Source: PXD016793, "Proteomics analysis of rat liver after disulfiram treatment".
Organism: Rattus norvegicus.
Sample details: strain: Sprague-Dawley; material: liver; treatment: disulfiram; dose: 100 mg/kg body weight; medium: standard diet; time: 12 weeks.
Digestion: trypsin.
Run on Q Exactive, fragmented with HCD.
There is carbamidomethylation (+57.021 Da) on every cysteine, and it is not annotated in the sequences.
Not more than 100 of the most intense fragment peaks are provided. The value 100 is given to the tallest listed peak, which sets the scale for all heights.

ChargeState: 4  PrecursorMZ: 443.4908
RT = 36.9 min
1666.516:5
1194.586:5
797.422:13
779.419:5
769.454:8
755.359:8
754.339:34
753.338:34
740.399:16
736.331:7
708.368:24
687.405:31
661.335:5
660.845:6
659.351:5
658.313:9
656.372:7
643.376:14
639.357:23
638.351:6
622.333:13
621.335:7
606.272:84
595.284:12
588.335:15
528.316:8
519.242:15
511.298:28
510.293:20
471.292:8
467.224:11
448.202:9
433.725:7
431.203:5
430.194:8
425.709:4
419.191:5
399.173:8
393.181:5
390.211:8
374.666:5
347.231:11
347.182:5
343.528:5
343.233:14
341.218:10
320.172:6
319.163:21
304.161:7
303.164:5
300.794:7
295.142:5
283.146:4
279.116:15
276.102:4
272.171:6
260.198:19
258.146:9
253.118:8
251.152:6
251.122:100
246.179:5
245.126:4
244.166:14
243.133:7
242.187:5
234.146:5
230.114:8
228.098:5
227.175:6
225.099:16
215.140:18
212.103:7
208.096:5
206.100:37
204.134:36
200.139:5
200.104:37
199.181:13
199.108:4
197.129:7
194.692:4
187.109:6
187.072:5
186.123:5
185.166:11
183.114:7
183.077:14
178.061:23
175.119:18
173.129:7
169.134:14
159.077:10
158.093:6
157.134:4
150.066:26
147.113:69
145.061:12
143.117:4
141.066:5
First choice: ILSHHYNHLQGQPVK, probability 0.99
Chemical formula: C80H123N25O21
Calculated monoisotopic mass: 1769.9325 Da
Mass error: +0.9 ppm
Share of listed intensity explained: 11%
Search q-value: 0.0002
Peaks accounted for: y1 (147.113); a2 (199.181); b2 (227.175); y2 (246.179); y3 (343.233); y4 (471.292); y5 (528.316); y6 (656.372); y11²⁺ (660.845); y7 (769.454)